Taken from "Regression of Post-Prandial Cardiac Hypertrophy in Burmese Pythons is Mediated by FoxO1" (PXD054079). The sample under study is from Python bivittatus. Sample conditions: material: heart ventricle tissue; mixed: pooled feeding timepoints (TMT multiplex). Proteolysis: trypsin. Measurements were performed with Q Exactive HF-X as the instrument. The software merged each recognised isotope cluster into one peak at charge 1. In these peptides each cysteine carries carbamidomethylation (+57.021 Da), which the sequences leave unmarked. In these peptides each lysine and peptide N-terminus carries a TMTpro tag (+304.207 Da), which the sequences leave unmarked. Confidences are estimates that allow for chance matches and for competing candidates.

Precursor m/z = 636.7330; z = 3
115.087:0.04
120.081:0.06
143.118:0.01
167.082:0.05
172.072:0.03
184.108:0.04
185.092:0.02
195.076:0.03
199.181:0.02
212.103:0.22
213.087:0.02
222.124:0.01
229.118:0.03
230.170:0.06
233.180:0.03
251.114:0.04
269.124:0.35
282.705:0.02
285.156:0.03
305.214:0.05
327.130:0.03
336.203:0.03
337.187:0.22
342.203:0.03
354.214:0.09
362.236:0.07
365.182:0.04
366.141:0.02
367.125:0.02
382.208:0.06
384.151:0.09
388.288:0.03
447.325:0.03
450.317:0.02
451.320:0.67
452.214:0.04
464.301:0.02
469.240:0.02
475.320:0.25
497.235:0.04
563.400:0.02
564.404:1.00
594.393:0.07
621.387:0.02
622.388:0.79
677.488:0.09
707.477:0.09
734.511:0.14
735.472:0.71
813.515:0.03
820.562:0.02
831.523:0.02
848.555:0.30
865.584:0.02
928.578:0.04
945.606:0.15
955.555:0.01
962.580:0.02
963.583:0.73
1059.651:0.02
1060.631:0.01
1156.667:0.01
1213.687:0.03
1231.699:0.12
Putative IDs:
1. GLFIIDPNGIIK	very strong
Molecular formula: C78[13C]14H152N16[15N]4O22; Error: +1.6 ppm; Intensity explained: 86%; Cleavages seen: 11 of 11; Protein: Thioredoxin-dependent peroxide reductase, mitochondrial (PRDX3, A0A9F2QC88); Protein positions: 187-198; Taxon: Python bivittatus; Order not fixed by the main ion series: none
Marked peaks:
| m/z | ion |
|---|---|
| 451.320 | y(1) |
| 564.404 | y(2) |
| 282.705 | y(2) 2+ |
| 677.488 | y(3) |
| 734.511 | y(4) |
| 945.606 | y(6) |
| 362.236 | b(1) |
| 475.320 | b(2) |
| 622.388 | b(3) |
| 735.472 | b(4) |
| 848.555 | b(5) |
| 963.583 | b(6) |
| 1060.631 | b(7) |
| 1231.699 | b(9) |
| 831.523 | y(5)-NH3 |
| 928.578 | y(6)-NH3 |
| 1156.667 | b(8)-H2O |
| 1213.687 | b(9)-H2O |
| 447.325 | a(2) |
| 594.393 | a(3) |
| 707.477 | a(4) |
| 820.562 | a(5) |
| 172.072 | int(NG) |
| 184.108 | int(PN-CO) |
| 185.092 | int(DP-CO) |
| 212.103 | int(PN) |
| 213.087 | int(DP) |
| 229.118 | int(ID) |
| 269.124 | int(PNG) |
| 285.156 | int(NGI) |
| 327.130 | int(DPN) |
| 342.203 | int(IID) |
| 382.208 | int(PNGI) |
| 384.151 | int(DPNG) |
| 120.081 | immonium F |
| 305.214 | tag ion |